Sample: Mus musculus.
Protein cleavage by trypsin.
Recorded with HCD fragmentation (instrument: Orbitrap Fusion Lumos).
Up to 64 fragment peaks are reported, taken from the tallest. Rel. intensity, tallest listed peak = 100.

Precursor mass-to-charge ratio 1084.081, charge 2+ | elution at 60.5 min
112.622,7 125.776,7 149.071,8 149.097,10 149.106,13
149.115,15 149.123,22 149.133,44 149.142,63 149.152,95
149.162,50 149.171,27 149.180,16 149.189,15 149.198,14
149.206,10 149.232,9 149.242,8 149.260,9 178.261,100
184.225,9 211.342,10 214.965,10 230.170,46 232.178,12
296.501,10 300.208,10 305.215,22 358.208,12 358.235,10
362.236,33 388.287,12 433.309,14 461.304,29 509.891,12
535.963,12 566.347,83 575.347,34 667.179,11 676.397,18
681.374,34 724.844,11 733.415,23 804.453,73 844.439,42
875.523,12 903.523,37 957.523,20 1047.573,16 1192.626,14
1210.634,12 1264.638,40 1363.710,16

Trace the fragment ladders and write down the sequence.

At charge 2+, a precursor m/z of 1084.081 gives a neutral mass of 2166.147 Da.

Series: y; read from: C-terminus; start: water plus a proton (19.018):
y2 566.347: +547.329 = possibly D + K(+304.21) (order not shown)
y3 681.374: +115.027 = D
y4 844.439: +163.065 = Y
y5 957.523: +113.084 = L/I
y(n) 1264.638: +307.115 = possibly C(+57.02) + F (order not shown)
y(n) 1363.710: +99.072 = V
From the last y ion to the intact peptide (MH+): 803.44 = a gap, not read here

We read the b series from the N-terminus, starting from a proton (1.007):
b1 362.236: +361.229 = G with the terminal +304.21
b2 461.304: +99.068 = V
b3 575.347: +114.043 = N
b4 676.397: +101.050 = T
b5 733.415: +57.018 = G
b6 804.453: +71.038 = A
b7 903.523: +99.070 = V
b9 1047.573: +144.050 = possibly G + S (order not shown)
b10 1210.634: +163.061 = Y

That gives [+304.2071]-GVNTGAV<gap 144.050>YLYD<gap 547.329>; these steps do not settle the rest. Each L may be isoleucine.

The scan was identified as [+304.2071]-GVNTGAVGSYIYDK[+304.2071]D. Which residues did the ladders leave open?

144.050: GS, 144.053 by calculation
547.329: K[+304.2071]D, 547.329 by calculation
Its calculated mass is 2166.145 Da, and the precursor gives 2166.147.

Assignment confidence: 99%
Peak assignments:
305.215: intact tag
362.236: b1
433.309: a2
461.304: b2
566.347: y2
575.347: b3
676.397: b4
681.374: y3
733.415: b5
804.453: b6
844.439: y4
875.523: a7
903.523: b7
957.523: y5
1047.573: b9
1192.626: b10-H2O
1210.634: b10
1264.638: y8
1363.710: y9